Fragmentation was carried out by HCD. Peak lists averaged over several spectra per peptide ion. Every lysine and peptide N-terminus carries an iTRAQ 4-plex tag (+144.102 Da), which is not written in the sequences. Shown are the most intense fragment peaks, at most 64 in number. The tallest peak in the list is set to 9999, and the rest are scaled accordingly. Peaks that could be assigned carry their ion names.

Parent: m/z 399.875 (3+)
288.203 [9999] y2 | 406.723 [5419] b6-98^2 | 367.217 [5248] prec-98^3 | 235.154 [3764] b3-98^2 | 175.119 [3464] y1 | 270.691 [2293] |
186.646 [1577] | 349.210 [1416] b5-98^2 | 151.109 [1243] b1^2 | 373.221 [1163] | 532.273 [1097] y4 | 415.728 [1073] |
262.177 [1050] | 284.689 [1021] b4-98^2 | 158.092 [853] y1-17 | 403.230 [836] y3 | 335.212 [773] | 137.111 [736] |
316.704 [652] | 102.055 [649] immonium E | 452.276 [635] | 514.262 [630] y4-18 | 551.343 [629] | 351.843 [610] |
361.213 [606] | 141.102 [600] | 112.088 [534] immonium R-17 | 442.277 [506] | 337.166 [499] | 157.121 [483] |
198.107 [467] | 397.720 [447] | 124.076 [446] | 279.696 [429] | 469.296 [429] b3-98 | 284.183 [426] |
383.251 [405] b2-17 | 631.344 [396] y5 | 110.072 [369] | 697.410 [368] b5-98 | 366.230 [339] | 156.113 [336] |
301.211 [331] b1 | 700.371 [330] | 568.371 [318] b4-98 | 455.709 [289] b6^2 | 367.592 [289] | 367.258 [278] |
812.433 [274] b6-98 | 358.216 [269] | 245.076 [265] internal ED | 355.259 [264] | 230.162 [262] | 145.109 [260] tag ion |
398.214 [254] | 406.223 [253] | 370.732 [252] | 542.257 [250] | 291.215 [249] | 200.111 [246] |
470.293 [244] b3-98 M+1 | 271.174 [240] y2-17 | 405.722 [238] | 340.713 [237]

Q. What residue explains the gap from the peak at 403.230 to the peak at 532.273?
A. They sit 129.043 apart, and that matches glutamate (E) (residue mass 129.043).

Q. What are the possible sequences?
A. RVS[Phospho]VEDLR
Match probability: 99%

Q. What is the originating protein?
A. RNA-binding protein 12B-A (Rbm12b1, Q80YR9), residues 681 to 688; it is shared, with other genes numbering 1.